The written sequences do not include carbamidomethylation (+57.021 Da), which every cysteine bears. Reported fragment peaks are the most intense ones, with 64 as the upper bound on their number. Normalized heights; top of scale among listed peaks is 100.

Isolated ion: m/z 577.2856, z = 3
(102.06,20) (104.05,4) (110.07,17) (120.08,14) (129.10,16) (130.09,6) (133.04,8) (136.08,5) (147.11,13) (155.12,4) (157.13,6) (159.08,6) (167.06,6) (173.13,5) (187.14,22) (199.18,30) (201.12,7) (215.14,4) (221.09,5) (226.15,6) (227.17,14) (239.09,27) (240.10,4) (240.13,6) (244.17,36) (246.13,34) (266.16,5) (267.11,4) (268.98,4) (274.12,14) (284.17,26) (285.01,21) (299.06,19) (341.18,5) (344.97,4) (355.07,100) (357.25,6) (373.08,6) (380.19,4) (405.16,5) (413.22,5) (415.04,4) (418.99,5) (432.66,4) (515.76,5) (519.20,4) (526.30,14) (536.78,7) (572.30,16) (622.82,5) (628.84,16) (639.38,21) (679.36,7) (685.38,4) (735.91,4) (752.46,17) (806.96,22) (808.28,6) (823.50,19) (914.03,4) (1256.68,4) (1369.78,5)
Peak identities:
* 147.11 = y1+ +K
* 284.17 = y2+ +H
* 413.22 = y3+ +E
* 526.30 = y4+ +L
* 639.38 = y5+ +I
* 752.46 = y6+ +I
* 823.50 = y7+ +A
* 274.12 = b2+ +CL
* 405.16 = b3+ +M
* 519.20 = b4+ +N
* 808.28 = b6+ +CE
* 129.10 = y1-H2O+
* 130.09 = y1-NH3+
* 266.16 = y2-H2O+
* 133.04 = a1+
* 246.13 = a2+
* 380.19 = internal-LEH
* 102.06 = imm. E
* 104.05 = imm. M
* 110.07 = imm. H
Possible identities:
#1 CLMNCEVAIILEHK - 99%
PTMs: only the fixed ones
Formula: C73H124N20O22S3
Calculated monoisotopic mass: 1728.8361 Da
Matched intensity: 34%
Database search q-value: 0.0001
Neutral mass: 1728.835 Da
Order not fixed by the main ion series: C1-L2, C5-E6

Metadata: Protein digestion was performed with trypsin. Spectra from Q Exactive.